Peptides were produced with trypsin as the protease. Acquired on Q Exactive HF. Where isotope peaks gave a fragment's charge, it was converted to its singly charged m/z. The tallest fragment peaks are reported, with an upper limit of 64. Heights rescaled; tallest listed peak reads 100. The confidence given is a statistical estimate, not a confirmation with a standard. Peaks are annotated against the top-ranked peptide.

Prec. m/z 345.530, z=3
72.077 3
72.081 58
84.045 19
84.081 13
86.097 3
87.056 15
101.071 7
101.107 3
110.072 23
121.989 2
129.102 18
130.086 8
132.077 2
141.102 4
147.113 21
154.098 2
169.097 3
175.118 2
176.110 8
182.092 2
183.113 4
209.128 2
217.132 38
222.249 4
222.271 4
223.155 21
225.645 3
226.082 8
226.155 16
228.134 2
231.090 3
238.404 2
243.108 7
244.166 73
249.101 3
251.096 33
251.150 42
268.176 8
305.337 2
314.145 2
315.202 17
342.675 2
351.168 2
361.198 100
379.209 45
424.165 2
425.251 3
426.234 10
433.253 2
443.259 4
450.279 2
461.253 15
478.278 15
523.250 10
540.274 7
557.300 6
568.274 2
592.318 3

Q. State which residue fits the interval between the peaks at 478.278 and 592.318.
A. The observed gap, 114.040, agrees with the residue mass of asparagine (N), 114.043.

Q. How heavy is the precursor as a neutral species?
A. 1033.568 Da, the result of (m/z minus 1.00728) times 3.

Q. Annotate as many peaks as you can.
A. {"147.11": "y1", "244.17": "y2", "315.20": "y3", "443.26": "y4", "557.30": "y5", "251.15": "b2", "379.21": "b3", "478.28": "b4", "592.32": "b5", "129.10": "y1-H2O", "130.09": "y1-NH3", "226.16": "y2-H2O", "425.25": "y4-H2O", "426.23": "y4-NH3", "540.27": "y5-NH3", "361.20": "b3-H2O", "461.25": "b4-NH3", "223.16": "a2", "450.28": "a4", "141.10": "int. AP-CO", "169.10": "int. AP", "228.13": "int. QV", "243.11": "int. NQ", "314.15": "int. NQA", "72.08": "imm V", "84.05": "imm Q-NH3", "84.08": "imm K-NH3", "86.10": "imm L/I", "87.06": "imm N", "101.07": "imm Q", "101.11": "imm K", "110.07": "imm H"}

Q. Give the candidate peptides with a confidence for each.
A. {"HIQVNQAPK": "99%"}

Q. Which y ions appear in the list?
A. y1, y2, y3, y4 and y5.

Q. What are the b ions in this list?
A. b2, b3, b4 and b5.

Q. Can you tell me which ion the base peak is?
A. m/z 361.198: b3-H2O, the first 3 residues (HIQ), charge 1+ after loss of water.

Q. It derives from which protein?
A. Large ribosomal subunit protein uL22 (VDGE_04609, A0A444S6A3), residues 159 to 167; it is shared, with other genes numbering 1.